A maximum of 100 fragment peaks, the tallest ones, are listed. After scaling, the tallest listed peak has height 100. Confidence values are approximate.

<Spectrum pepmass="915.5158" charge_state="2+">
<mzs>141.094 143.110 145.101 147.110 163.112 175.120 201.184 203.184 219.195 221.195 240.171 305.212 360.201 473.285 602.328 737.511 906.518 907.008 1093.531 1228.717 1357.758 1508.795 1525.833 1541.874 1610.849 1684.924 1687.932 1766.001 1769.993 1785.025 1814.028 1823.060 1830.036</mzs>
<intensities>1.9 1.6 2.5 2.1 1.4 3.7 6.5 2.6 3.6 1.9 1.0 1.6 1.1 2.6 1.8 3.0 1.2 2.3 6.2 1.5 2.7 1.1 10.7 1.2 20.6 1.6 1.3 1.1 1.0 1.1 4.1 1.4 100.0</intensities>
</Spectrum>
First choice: [iTRAQ8plex]-K[iTRAQ8plex]AQYEEIANR (0.90)
Modified residues: an iTRAQ 8-plex tag on the N-terminus and an iTRAQ 8-plex tag on K1
Mass error: -4.7 ppm
Intensity explained: 65%
Protein's organism: Homo sapiens
Specificity: one end was not made by the enzyme
Order not fixed by the main ion series: A2-E5
Peak annotations: 175.120 is y1 +R; 360.201 is y3 +AN; 473.285 is y4 +I; 602.328 is y5 +E; 1093.531 is y9; 737.511 is b1 +[iTRAQ8plex]-K[iTRAQ8plex]; 1228.717 is b5; 1357.758 is b6 +E; 1541.874 is b8 +IA; 906.518 is prec-H2O^2; 907.008 is prec-NH3^2; 1830.036 is prec; 305.212 is whole tag

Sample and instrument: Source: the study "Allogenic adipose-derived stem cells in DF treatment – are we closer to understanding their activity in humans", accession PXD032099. Sample from Homo sapiens. Conditions of this sample: material: wound scraping; clinical group: neuropathic diabetic foot ulcer. Peptides were generated by digestion with trypsin. Spectra from Q Exactive. Note that fragments of known charge are reported as if singly charged.